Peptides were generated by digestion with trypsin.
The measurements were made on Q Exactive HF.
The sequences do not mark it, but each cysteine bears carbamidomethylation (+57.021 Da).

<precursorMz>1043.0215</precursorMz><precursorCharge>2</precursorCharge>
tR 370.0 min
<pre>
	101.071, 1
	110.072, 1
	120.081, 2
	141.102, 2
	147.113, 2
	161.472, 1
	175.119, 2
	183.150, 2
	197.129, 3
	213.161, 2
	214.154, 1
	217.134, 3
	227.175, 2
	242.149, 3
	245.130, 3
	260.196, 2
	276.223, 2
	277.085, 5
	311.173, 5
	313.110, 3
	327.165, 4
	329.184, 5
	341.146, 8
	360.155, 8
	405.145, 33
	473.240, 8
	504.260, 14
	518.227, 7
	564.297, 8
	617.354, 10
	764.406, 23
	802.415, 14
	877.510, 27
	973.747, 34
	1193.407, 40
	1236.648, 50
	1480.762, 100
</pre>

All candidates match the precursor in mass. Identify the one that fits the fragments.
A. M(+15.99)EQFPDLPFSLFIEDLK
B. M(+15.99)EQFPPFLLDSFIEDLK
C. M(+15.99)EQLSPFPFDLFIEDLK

C fits best. Tally of matched b and y ions: 8 for A, 7 for B and 11 for C.

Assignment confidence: confident
Fragment assignments:
* 1480.762 = y12
* 1236.648 = y10
* 405.145 = b3
* 877.510 = y7
* 764.406 = y6
* 504.260 = y4
* 617.354 = y5
* 360.155 = internal PFD
* 341.146 = b3-64
* 473.240 = internal PFDL
* 518.227 = b4
* 311.173 = internal QLS-18
* 277.085 = b2
* 329.184 = internal QLS
* 242.149 = internal QL
* 217.134 = internal PF-28
* 245.130 = internal PF
* 120.081 = imm F
* 260.196 = y2
* 147.113 = y1
* 101.071 = imm Q
* 214.154 = internal QL-28